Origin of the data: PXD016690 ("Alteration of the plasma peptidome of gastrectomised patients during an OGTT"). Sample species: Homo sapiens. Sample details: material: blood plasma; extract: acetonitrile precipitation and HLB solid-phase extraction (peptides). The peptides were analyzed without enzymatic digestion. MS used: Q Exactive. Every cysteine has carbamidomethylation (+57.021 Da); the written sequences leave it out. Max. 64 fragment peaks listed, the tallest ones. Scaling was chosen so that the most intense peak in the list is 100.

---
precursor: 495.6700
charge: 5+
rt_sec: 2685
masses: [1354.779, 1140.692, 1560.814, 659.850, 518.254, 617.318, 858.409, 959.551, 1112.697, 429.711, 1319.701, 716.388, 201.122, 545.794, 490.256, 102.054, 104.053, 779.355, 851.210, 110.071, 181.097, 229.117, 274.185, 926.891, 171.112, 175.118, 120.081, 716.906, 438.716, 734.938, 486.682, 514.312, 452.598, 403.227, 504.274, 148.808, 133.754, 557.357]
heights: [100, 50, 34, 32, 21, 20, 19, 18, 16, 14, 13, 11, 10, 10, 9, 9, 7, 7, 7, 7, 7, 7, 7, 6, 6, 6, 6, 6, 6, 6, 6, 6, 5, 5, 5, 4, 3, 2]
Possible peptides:
1. NGKHVPRAVMIDLEPTVVDEVR (prob. 0.90)
Modified residues: none | Monoisotopic mass: 2473.3111 Da | Mass error: +1.0 ppm | Backbone bonds with an ion: 10 of 21 | From protein: Tubulin alpha-8 chain (TUBA8, Q9NY65) | Position in protein: 58-79 | Taxon: Homo sapiens | Neutral mass: 2473.314 Da | Residues whose order the peaks leave open: N1-V9, I11-D12, L13-E14, P15-T16
Peak identities: 175.12 is y1; 274.19 is y2; 403.23 is y3; 518.25 is y4; 617.32 is y5; 716.39 is y6; 959.55 is b9; 545.79 is b10 2+; 659.85 is b12 2+; 1560.81 is b14; 102.05 is immonium E; 104.05 is immonium M; 110.07 is immonium H